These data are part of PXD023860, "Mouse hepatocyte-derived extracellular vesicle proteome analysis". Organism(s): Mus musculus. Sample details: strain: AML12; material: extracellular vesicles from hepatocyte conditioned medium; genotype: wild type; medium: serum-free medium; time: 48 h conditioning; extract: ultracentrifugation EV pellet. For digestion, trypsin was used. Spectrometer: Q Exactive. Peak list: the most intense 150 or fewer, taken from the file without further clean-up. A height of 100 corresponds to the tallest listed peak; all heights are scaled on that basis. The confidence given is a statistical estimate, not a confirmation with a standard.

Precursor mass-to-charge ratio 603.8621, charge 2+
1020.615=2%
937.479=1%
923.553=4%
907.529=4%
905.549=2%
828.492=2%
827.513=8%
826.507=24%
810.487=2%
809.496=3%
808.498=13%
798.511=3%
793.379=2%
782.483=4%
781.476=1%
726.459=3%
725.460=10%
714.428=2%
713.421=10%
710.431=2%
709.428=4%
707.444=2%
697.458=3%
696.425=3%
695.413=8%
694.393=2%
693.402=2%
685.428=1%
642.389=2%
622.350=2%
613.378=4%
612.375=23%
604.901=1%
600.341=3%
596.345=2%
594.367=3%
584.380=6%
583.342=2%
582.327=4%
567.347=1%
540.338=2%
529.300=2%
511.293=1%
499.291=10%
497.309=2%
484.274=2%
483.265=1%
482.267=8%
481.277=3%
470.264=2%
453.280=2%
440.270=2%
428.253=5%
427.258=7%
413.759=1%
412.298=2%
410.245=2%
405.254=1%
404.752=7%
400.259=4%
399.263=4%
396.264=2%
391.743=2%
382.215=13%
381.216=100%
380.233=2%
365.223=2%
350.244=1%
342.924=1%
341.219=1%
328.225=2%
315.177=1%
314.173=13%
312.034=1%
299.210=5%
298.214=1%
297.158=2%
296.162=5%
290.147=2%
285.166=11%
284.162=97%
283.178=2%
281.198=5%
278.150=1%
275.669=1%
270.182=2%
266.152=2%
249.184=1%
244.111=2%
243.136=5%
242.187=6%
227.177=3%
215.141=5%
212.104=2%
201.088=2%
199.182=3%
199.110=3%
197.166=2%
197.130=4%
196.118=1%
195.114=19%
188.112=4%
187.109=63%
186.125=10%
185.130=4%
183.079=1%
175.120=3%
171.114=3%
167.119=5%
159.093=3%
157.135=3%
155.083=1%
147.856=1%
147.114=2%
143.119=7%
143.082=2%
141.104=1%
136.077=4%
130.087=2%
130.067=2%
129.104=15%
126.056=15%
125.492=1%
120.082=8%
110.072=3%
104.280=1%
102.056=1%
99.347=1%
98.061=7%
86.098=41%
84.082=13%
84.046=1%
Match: GKLEAIITPPPA [very high]
Mass error: +6.4 ppm
Matched intensity: 76%
Bonds covered: 9 of 11
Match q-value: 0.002
Protein: Core histone macro-H2A.1 (Macroh2a1, Q9QZQ8)
Position in protein: 122-133
Precursor neutral mass: 1205.710 Da
Residues whose order the peaks leave open: G1-K2, P11-A12
Peak assignments: 84.046 (immonium E-H2O) | 84.082 (immonium K-NH3) | 86.098 (immonium L/I) | 102.056 (immonium E) | 157.135 (internal AI-CO) | 167.119 (internal PP-CO) | 171.114 (internal TP-CO) | 183.079 (internal EA-H2O) | 185.130 (internal AI) | 186.125 (b2) | 187.109 (y2) | 188.112 (y2 iso1) | 195.114 (internal PP) | 196.118 (internal PP iso1) | 197.130 (internal IT-H2O) | 199.110 (internal TP) | 199.182 (internal II-CO) | 201.088 (internal EA) | 215.141 (internal IT) | 227.177 (internal II) | 242.187 (internal KL) | 243.136 (internal LE) | 266.152 (y3-H2O) | 278.150 (internal TPP-H2O) | 281.198 (b3-H2O) | 284.162 (y3) | 285.166 (y3 iso1) | 296.162 (internal TPP) | 298.214 (internal AII) | 299.210 (b3) | 314.173 (internal LEA) | 315.177 (internal LEA iso1) | 328.225 (internal IIT) | 381.216 (y4) | 382.215 (y4 iso1) | 399.263 (internal AIIT) | 400.259 (a4) | 404.752 (b8-H2O++) | 405.254 (b8-H2O++ iso1) | 410.245 (b4-H2O) | 413.759 (b8++) | 427.258 (internal LEAI) | 428.253 (b4) | 453.280 (b9-H2O++) | 481.277 (b5-H2O) | 482.267 (y5) | 499.291 (b5) | 584.380 (a6) | 594.367 (b6-H2O) | 612.375 (b6) | 613.378 (b6 iso1) | 707.444 (b7-H2O) | 725.460 (b7) | 726.459 (b7 iso1) | 798.511 (a8) | 808.498 (b8-H2O) | 809.496 (b8-H2O iso1) | 826.507 (b8) | 827.513 (b8 iso1) | 905.549 (b9-H2O) | 923.553 (b9) | 1020.615 (b10)